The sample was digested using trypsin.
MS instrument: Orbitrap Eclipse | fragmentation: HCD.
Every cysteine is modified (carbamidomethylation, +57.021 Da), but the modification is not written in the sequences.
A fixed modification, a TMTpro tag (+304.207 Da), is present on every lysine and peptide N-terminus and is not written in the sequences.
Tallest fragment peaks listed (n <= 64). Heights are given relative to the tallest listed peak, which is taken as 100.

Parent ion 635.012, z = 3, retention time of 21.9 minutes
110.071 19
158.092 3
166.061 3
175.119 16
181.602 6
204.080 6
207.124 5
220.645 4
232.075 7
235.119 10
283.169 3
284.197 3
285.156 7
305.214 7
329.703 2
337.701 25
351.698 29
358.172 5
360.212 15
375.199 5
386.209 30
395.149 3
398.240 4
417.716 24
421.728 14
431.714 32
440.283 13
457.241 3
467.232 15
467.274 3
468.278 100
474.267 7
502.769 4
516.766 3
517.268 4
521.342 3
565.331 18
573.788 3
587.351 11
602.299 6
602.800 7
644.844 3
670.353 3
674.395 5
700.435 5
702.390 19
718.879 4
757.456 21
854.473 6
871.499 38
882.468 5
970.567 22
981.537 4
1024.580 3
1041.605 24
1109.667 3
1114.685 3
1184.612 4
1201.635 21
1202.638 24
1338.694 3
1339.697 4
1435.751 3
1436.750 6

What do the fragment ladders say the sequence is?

The precursor ion at m/z 635.012 carries charge 3+, so its neutral mass is 1902.014 Da.

From the C-terminus, the y series, with water plus one proton (19.018) as its origin:
y1 175.119: +156.101 = R
y3 375.199: +200.080 = a gap, perhaps A + E
y4 474.267: +99.068 = V
y5 587.351: +113.084 = L/I
y6 700.435: +113.084 = L/I
y7 757.456: +57.021 = G
y8 871.499: +114.043 = N
y9 970.567: +99.068 = V
y10 1041.605: +71.038 = A
y11 1201.635: +160.030 = C(+57.02)
y12 1338.694: +137.059 = H
y13 1435.751: +97.057 = P
Subtract the last y ion from the whole peptide (MH+): 467.27 = Y with the terminal +304.21

From the N-terminus, the b series, with one proton (1.007) as its origin:
b1 468.278: +467.271 = Y with the terminal +304.21
b2 565.331: +97.053 = P
b3 702.390: +137.059 = H

What the steps support is YPHCAVNGLLV<gap 200.080>R; they leave the rest open. Mass does not tell L from I, so L stands for either.

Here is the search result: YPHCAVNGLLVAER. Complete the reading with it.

Gap 200.080 -> AE (200.080)
The whole peptide comes to 1902.011 Da, against 1902.014 measured.

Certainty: very strong
What each peak is:
110.071	imm(H)
158.092	y1-NH3+
175.119	y1+
204.080	internal CA-CO
207.124	internal PH-CO
232.075	internal CA
235.119	internal PH
284.197	internal GLL
285.156	internal AVN
305.214	tag ion
351.698	b3++
358.172	y3-NH3+
375.199	y3+
395.149	internal PHC
398.240	internal NGLL
431.714	b4++
440.283	a1+
457.241	y4-NH3+
467.232	b5++
468.278	b1+
474.267	y4+
516.766	b6++
565.331	b2+
573.788	b7++
587.351	y5+
602.299	b8++
602.800	b8++ isotope
674.395	a3+
700.435	y6+
702.390	b3+
757.456	y7+
854.473	y8-NH3+
871.499	y8+
970.567	y9+
1024.580	y10-NH3+
1041.605	y10+
1184.612	y11-NH3+
1201.635	y11+
1202.638	y11+ isotope
1338.694	y12+
1339.697	y12+ isotope
1435.751	y13+